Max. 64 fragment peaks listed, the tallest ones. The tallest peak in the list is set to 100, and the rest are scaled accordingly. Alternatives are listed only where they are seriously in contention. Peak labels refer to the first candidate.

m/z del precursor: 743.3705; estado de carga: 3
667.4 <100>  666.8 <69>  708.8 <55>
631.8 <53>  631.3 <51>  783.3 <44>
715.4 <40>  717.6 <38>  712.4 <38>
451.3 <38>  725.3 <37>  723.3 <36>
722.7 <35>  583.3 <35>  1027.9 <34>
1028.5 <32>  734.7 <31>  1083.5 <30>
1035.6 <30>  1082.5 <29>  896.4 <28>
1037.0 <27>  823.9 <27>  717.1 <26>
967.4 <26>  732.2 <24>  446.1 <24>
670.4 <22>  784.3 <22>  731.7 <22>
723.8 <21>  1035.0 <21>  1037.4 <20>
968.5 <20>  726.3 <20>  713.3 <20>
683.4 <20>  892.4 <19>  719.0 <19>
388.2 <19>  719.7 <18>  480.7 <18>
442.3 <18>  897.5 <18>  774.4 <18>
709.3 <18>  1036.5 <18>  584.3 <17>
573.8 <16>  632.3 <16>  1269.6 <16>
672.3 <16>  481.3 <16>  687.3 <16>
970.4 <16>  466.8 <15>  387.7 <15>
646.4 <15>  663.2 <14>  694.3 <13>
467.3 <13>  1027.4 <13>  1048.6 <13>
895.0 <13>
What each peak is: 446.1 is y4; 583.3 is y5 +H; 712.4 is y6 +E; 783.3 is y7 +A; 896.4 is y8 +L; 967.4 is y9 +A; 1082.5 is y10 +D; 442.3 is b1 +(tmtpro)-H; 646.4 is b3 +FG; 774.4 is b4 +Q; 387.7 is b4^2; 480.7 is b5^2 +W; 573.8 is b6^2 +W; 631.8 is b7^2 +D; 666.8 is b8^2 +A; 723.3 is b9^2 +L; 823.9 is b11^2 +AE; 892.4 is b12^2 +H; 970.4 is b14^2 +GV; 1027.9 is b15^2 +D; 694.3 is y6-H2O; 719.0 is y12-H2O^2; 584.3 is y5 13C; 713.3 is y6 13C; 784.3 is y7 13C; 897.5 is y8 13C; 968.5 is y9 13C
Likeliest peptide: (tmtpro)-HFGQWWDALAEHGVDR, probability 0.99
Elemental formula: C96[13C]7H143N27[15N]2O27
Monoisotopic mass: 2227.0884 Da
Intensity explained: 42%
Source protein: Xaa-Pro dipeptidyl-peptidase C-terminal domain-containing protein (KY5_7108, A0A291QKT7)
Observed mass: 2227.090 Da

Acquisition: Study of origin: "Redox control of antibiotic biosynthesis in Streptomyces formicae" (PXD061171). Material from Streptomyces formicae was analysed. Sample conditions: material: whole-cell biomass; medium: SFM agar; time: 5 days growth. Proteins were digested with trypsin. Acquisition: CID on Orbitrap Eclipse. Fragment masses are of low resolution, good to about 0.5 m/z.